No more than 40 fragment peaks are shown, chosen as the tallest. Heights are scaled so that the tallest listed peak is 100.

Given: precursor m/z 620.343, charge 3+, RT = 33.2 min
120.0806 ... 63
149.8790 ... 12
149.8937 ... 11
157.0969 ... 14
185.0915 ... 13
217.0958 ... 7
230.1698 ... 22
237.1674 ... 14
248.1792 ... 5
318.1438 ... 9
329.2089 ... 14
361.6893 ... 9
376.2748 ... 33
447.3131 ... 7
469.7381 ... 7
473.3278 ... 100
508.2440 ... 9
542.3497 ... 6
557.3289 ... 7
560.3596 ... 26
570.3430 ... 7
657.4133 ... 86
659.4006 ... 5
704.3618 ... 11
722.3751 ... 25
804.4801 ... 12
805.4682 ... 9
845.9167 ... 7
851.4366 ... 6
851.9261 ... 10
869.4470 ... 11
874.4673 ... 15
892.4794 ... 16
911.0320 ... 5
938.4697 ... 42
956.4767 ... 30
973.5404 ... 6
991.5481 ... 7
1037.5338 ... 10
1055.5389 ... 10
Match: [+229.1629]-MM[+15.9949]LTFSVFPSPK[+229.1629]
P(correct): 0.65
Other candidates: [+229.1629]-M[+15.9949]MLTFSVFPSPK[+229.1629] (prob. 0.35)
Too few site-determining ions to place the modification firmly.
Peaks accounted for, taking the likeliest candidate:
* 473.3278 = y2
* 657.4133 = y4
* 120.0806 = immonium F
* 938.4697 = b6-H2O
* 376.2748 = y1
* 956.4767 = b6
* 560.3596 = y3
* 722.3751 = b4
* 230.1698 = whole tag
* 892.4794 = b6-CH4SO
* 329.2089 = y4++
* 237.1674 = y2++
* 157.0969 = PS-CO internal
* 185.0915 = PS internal
* 804.4801 = y5
* 704.3618 = b4-H2O
* 869.4470 = b5
* 1037.5338 = b7-H2O
* 1055.5389 = b7
* 508.2440 = b2
* 557.3289 = b3-CH4SO
* 991.5481 = b7-CH4SO
* 542.3497 = y3-H2O
* 851.4366 = b5-H2O

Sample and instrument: The sample was taken from Arabidopsis thaliana. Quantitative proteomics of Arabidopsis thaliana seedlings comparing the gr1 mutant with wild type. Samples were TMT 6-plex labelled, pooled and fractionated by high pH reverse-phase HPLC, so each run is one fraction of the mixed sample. Sample conditions: material: seedling. Proteins were subjected to digestion with trypsin. Data were collected with HCD fragmentation on Q Exactive.